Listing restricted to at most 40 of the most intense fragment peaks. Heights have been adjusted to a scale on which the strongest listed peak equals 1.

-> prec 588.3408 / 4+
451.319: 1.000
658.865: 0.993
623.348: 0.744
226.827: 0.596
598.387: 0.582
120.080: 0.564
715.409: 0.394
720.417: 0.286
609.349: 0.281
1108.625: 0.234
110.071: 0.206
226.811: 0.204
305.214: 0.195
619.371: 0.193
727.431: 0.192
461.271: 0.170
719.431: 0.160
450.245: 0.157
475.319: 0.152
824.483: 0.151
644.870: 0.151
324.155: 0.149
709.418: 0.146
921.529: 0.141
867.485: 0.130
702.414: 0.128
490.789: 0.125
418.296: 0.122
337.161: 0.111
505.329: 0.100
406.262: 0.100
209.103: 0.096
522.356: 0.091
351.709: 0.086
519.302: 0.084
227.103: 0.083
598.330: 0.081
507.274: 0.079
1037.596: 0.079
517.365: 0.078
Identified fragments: {"451.319": "y1 +K[TMTpro]", "598.387": "y2 +F", "727.431": "y3 +E", "824.483": "y4 +P", "921.529": "y5 +P", "461.271": "y5 2+", "406.262": "b1 +[TMTpro]-T", "505.329": "b2 +V", "619.371": "b3 +N", "720.417": "b4 +T", "867.485": "b5 +F", "1037.596": "b7 +LG", "1108.625": "b8 +A", "623.348": "b9 2+ +H", "658.865": "b10 2+ +A", "715.409": "b11 2+ +L", "709.418": "y3-H2O", "702.414": "b4-H2O", "209.103": "int AH", "227.103": "int PE", "324.155": "int PPE", "337.161": "int GAHA", "110.071": "immonium H", "120.080": "immonium F", "305.214": "cleaved tag"}
Potential peptides:
  [TMTpro]-TVNTFLGAHALPPEFK[TMTpro] - high
Modified residues: a TMTpro tag on the N-terminus and a TMTpro tag on K16; Molecular formula: C98[13C]14H174N22[15N]4O28; Theoretical neutral mass: 2349.3342 Da; Error: -0.0 ppm; Share of listed intensity explained: 75%; Bonds covered: 14 of 15; Species: Bdellovibrio bacteriovorus; Precursor neutral mass: 2349.334 Da; Order taken from the database: L6-G7

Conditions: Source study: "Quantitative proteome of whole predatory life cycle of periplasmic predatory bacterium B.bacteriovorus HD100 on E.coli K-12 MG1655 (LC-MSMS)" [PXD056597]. Species sampled: Bdellovibrio bacteriovorus HD100. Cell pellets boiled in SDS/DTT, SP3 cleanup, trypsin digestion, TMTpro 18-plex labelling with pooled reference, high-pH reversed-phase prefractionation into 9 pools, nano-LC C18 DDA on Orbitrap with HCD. Cleaved with trypsin. Acquisition instrument: Orbitrap Fusion Lumos.